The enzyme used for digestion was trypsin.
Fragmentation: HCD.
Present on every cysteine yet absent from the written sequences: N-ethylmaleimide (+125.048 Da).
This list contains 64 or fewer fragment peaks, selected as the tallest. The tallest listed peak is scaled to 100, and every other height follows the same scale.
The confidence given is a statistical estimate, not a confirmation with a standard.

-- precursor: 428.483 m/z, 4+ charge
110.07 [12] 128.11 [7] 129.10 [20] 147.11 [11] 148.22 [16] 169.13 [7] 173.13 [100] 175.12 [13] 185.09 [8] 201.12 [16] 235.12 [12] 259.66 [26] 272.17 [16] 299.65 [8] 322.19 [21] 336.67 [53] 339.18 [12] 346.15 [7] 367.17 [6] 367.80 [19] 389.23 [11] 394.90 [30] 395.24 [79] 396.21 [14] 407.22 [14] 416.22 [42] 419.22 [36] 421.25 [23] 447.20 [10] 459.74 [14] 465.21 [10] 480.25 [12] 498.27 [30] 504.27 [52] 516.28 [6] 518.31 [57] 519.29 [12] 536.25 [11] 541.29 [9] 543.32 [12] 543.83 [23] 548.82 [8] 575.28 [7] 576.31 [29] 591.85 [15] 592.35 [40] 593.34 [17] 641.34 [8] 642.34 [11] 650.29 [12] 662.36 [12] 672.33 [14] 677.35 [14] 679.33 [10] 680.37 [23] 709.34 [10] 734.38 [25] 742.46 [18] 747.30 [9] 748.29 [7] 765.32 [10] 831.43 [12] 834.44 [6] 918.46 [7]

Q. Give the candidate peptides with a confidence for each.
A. TVAASHLISPGTGSERK, probability 0.99

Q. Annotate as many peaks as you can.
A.
  110.07 imm H
  129.10 y1-H2O
  147.11 y1
  173.13 a2
  201.12 b2
  339.18 y6^2
  367.17 internal AASH
  407.22 y8-H2O^2
  416.22 y8^2
  459.74 y9^2
  504.27 y15^3
  516.28 y10^2
  576.31 y5
  641.34 y12^2
  662.36 b7-H2O
  677.35 y6
  680.37 b7
  734.38 y7
  831.43 y8
  918.46 y9

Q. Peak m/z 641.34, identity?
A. It is y12^2 at m/z 641.34: the last 12 residues (HLISPGTGSERK), charge 2+.